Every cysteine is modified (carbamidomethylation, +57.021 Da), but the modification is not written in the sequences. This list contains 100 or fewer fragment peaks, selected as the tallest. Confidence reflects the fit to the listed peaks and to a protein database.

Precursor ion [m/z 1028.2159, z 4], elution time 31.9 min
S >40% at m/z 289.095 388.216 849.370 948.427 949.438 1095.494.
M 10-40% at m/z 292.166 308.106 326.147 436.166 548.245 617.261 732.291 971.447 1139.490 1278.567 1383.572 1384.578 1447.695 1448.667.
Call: KADDGQAYVFCQYAPGGNYQDQSVYKQGPPASACPSGK (prob. 60%)
Peak assignments: y4 (388.216), y5 (548.245), y10 (971.447), y14 (1447.695), b8 (849.370), b9 (948.427), b10 (1095.494), b12 (1383.572), y12-NH3 (1139.490), int. CQ (289.095), int. YK (292.166), int. FC (308.106), int. PGGNYQ (617.261), b9 isotope (949.438), b12 isotope (1384.578)

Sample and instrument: The sample originates from Hemiscolopendra marginata. The sample: material: whole venom; treatment: spiked with E. coli protein standards. The enzyme used for digestion was trypsin. Note that the instrument was Q Exactive.